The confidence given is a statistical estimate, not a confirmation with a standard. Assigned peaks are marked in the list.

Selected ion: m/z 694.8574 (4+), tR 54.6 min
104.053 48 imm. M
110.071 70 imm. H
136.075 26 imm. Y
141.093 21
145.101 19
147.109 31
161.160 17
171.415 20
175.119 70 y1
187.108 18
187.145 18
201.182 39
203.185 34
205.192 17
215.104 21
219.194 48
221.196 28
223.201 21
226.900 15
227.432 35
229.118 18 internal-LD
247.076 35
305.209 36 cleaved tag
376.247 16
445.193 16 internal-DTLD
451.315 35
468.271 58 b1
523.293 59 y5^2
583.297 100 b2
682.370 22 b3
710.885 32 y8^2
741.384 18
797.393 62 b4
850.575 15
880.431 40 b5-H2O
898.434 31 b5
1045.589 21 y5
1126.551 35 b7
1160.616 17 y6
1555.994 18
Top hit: [iTRAQ8plex]-YDVDTLDMVFIDHWK[iTRAQ8plex]DR, 99%
Formula: C112[13C]14H190N30[15N]2O36S; Calculated mass: 2775.4152 Da; Bonds covered: 10 of 16; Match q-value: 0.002

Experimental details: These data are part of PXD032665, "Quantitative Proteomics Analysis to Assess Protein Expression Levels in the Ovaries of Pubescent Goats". Derived from Capra hircus. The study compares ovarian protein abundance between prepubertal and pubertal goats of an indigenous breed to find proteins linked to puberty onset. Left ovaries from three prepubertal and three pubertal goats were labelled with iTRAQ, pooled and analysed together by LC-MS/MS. Experimental condition: strain: Anhui white goat; material: ovary; itraq mix: prepubertal and pubertal ovaries. Protein digestion was performed with trypsin. Spectra were acquired on Q Exactive HF.